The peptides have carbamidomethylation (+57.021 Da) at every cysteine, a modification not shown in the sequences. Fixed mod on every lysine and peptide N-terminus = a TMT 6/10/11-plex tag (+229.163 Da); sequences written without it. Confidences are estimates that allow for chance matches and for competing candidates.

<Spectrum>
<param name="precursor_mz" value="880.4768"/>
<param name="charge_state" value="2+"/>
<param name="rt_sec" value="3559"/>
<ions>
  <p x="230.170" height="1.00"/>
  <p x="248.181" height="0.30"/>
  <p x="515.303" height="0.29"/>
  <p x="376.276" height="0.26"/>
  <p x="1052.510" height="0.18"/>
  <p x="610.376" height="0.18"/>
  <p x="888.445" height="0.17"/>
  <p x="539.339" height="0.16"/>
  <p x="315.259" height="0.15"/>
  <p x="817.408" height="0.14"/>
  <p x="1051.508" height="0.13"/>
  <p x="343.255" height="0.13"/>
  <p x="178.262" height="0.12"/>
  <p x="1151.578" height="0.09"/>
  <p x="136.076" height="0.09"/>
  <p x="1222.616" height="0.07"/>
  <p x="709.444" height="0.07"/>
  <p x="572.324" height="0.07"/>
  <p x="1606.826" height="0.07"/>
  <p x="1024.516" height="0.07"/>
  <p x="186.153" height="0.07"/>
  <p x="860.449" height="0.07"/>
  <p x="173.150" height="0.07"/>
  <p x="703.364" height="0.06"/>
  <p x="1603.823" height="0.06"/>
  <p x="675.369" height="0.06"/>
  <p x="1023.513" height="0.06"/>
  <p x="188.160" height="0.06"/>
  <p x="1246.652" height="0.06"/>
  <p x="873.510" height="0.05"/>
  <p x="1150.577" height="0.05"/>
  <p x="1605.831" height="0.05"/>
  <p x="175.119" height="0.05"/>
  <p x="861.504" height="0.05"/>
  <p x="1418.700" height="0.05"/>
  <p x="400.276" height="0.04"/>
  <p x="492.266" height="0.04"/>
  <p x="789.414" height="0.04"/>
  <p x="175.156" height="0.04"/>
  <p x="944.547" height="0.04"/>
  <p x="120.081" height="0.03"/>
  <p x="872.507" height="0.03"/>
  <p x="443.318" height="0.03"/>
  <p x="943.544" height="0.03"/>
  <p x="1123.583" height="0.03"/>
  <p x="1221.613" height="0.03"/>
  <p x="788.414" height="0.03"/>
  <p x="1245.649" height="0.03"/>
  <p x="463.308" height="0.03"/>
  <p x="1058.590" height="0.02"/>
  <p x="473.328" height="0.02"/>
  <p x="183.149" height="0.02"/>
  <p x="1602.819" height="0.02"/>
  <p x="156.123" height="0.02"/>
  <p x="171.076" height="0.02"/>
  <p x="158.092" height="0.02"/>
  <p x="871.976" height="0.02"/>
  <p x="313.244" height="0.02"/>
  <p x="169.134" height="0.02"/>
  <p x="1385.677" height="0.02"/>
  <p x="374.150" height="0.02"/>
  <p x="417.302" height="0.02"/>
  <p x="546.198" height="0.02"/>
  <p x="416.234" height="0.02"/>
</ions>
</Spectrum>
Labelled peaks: 376.276: y1 | 539.339: y2 | 610.376: y3 | 709.444: y4 | 872.507: y5 | 943.544: y6 | 1245.649: y9 | 343.255: b1 | 400.276: b2 | 515.303: b3 | 572.324: b4 | 703.364: b5 | 817.408: b6 | 888.445: b7 | 1051.508: b8 | 1150.577: b9 | 1221.613: b10 | 315.259: a1 | 675.369: a5 | 789.414: a6 | 860.449: a7 | 1023.513: a8 | 374.150: GMNA internal | 136.076: imm. Y | 230.170: cleaved tag | 1024.516: a8 13C
Putative peptide: IGDGMNAYVAYK
Match confidence: very high, 99%
Modified residues: only the fixed ones
Elemental formula: C74[13C]8H128N16[15N]2O22S
Theoretical neutral mass: 1758.9380 Da
Precursor error: +0.6 ppm
Cleavages seen: 11 of 11
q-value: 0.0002
Protein: Sorting nexin-1 (Snx1, G3H530)
Species: Cricetulus griseus
Neutral mass: 1758.939 Da
Residues the ladder does not order: none

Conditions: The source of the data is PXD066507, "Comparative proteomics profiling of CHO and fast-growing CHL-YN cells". Sample: Cricetulus griseus. Conditions of this sample: tmt channels: CHO-K1-IgG cells, CHL-YN-IgG cells, lung tissue (triplicates); fraction: 12. Proteolysis: trypsin. MS/MS on Orbitrap Fusion Lumos, fragmentation by HCD.